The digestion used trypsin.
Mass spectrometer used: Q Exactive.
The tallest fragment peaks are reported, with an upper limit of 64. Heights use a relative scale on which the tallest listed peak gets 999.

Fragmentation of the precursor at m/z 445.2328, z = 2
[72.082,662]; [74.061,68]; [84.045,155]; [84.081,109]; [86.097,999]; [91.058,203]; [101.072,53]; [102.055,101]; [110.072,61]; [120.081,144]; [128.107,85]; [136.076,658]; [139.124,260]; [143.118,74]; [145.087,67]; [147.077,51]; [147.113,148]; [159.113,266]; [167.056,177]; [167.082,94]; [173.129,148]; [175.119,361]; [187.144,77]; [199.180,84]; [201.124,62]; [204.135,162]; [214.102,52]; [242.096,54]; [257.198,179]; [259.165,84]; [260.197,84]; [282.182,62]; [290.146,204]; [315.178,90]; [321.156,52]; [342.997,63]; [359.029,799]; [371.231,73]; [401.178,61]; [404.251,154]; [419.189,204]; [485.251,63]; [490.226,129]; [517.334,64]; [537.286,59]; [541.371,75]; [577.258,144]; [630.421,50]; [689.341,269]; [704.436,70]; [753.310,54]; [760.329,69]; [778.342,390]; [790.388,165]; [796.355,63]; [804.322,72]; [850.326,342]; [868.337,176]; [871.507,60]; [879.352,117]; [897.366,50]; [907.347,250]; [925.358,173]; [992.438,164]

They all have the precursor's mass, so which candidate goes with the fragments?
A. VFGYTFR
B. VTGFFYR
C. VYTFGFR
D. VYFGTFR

Option B. Ion matches (b and y): 2 for A, 5 for B, 2 for C and 2 for D.

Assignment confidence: 95%
Annotation:
imm V: 72.082
imm T: 74.061
imm F: 120.081
imm Y: 136.076
a2: 173.129
y1: 175.119
b2: 201.124
y2-NH3: 321.156
y3: 485.251
y5: 689.341
y6: 790.388